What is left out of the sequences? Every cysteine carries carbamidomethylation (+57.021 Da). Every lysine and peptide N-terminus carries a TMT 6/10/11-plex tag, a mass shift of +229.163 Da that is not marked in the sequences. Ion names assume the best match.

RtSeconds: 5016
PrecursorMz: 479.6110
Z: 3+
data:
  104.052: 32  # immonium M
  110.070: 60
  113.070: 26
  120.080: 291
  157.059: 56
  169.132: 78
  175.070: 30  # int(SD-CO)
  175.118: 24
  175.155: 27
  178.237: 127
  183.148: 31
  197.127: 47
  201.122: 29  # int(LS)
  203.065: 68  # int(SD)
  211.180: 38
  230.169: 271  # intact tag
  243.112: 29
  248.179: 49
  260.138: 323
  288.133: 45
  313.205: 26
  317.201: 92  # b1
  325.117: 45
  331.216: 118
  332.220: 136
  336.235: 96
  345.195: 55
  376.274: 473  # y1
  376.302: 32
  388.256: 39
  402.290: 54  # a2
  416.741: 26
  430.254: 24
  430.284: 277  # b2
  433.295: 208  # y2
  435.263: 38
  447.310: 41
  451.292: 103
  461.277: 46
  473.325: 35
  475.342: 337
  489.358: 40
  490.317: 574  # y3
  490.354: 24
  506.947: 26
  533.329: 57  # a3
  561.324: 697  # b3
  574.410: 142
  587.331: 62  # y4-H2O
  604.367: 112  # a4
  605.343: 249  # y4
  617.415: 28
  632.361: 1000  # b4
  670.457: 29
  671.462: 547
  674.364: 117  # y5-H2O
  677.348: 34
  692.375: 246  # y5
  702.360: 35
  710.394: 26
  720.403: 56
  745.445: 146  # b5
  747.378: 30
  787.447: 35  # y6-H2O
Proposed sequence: SIMALSDGGK, 0.99
Calculated monoisotopic mass: 1435.8110 Da
Bonds covered: 9 of 9
From protein: Calbindin (CALB1, A0ABI7YP69)
Residues: 247-256
Organism: Felis catus
Measured neutral mass: 1435.811 Da
Order not shown by the fragments: none

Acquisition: In terms of species, the sample is from Felis catus. Proteolysis was carried out with trypsin. The data come from Orbitrap Fusion Lumos.